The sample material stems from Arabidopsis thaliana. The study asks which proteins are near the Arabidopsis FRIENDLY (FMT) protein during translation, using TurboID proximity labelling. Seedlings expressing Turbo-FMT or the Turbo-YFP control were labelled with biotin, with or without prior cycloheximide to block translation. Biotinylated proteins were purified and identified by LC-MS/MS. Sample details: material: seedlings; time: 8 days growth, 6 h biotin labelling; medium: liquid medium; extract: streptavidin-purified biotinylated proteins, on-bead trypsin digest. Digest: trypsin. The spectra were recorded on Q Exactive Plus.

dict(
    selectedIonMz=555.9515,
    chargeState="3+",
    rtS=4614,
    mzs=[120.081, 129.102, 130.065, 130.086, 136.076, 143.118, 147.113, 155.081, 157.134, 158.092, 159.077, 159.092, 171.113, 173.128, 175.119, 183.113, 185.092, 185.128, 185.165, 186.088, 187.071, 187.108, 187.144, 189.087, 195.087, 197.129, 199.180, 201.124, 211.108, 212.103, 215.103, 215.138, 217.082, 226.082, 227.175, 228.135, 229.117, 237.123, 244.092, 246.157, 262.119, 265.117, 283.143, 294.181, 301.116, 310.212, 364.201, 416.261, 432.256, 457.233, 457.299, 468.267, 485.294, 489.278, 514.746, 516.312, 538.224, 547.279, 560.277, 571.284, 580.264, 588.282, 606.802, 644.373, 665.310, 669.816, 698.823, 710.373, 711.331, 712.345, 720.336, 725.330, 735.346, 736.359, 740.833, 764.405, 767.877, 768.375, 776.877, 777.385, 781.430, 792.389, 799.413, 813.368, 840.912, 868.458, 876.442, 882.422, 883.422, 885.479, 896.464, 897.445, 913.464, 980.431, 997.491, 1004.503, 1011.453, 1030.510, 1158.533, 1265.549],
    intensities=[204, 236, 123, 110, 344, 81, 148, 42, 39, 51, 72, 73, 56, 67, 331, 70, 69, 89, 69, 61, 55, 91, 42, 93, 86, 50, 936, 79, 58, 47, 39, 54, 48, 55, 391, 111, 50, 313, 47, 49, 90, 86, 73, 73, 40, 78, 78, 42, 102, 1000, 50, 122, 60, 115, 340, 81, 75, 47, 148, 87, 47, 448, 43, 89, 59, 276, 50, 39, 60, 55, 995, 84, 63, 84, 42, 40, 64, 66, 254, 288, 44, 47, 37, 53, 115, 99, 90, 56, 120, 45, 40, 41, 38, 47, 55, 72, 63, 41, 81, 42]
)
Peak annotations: 175.12 y1 +R | 485.29 y4 +PGR | 364.20 y6++ +NQ | 913.46 y8 +GE | 457.23 y8++ | 514.75 y9++ +N(deam) | 588.28 y10++ +F | 669.82 y11++ +Y | 720.34 y12++ +T | 776.88 y13++ +L | 227.18 b2 +IL | 158.09 y1-NH3 | 468.27 y4-NH3 | 710.37 y6-NH3 | 1011.45 y9-NH3 | 1158.53 y10-NH3 | 711.33 y12-H2O++ | 767.88 y13-H2O++ | 310.21 b3-H2O | 736.36 b6-NH3 | 792.39 b7-H2O | 199.18 a2 | 155.08 internal-PG | 159.08 internal-GE-CO | 187.07 internal-GE | 187.14 internal-LT-CO | 197.13 internal-LT-H2O | 215.14 internal-LT | 226.08 internal-EN-H2O | 237.12 internal-TY-CO | 244.09 internal-EN | 265.12 internal-TY | 283.14 internal-QPG | 301.12 internal-GEN | 120.08 immonium F | 136.08 immonium Y | 768.38 y13-H2O++ isotope | 777.39 y13++ isotope
Shortlist: {"ILTYFN(deam)GENQPGRR": "99%"}
Calculated monoisotopic mass: 1664.8271 Da
Precursor mass error: +3.4 ppm
Bonds covered: 9 of 13
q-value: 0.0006
Precursor neutral mass: 1664.833 Da
Order not shown by the fragments: G7-E8, N9-Q10, P11-R13